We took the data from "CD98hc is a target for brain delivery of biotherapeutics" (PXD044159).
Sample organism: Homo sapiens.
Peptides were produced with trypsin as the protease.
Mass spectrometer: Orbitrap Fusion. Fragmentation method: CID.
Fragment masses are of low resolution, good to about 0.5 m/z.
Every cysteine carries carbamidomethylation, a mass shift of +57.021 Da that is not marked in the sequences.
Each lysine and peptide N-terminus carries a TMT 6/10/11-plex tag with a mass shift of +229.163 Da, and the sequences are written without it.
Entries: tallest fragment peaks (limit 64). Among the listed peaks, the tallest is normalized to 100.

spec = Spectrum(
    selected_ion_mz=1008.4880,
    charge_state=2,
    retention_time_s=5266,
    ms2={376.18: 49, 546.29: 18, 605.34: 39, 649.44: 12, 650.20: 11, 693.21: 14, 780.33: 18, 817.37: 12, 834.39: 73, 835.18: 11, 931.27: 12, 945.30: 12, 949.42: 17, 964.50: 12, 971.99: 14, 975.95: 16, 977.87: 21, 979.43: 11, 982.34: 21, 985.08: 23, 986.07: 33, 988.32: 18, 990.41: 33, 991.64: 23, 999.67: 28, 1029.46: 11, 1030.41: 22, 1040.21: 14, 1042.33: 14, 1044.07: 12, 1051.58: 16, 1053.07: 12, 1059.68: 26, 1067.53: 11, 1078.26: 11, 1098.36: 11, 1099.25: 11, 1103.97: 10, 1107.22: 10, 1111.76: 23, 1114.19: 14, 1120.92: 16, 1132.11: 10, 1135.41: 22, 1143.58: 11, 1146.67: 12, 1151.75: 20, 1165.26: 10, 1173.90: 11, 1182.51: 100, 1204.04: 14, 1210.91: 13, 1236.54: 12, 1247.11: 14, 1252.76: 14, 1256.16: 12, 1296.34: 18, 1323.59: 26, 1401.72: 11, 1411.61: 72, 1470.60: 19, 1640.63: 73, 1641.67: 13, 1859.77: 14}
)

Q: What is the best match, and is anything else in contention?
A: GMQFSTWDNDNDK (confidence 90%)

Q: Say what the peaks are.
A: [(376.18, "y(1)"), (605.34, "y(3)"), (834.39, "y(5)"), (949.42, "y(6)"), (1135.41, "y(7)"), (1236.54, "y(8)"), (1323.59, "y(9)"), (1470.60, "y(10)"), (546.29, "b(3)"), (693.21, "b(4)"), (780.33, "b(5)"), (1067.53, "b(7)"), (1182.51, "b(8)"), (1411.61, "b(10)"), (1640.63, "b(12)"), (817.37, "y(5)-17"), (999.67, "precursor-18(2+)"), (1641.67, "b(12) M+1")]

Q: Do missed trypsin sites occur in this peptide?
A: Missed cleavages: none.

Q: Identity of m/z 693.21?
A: m/z 693.21 is identified as b(4), representing the first 4 residues (GMQF), charge 1+.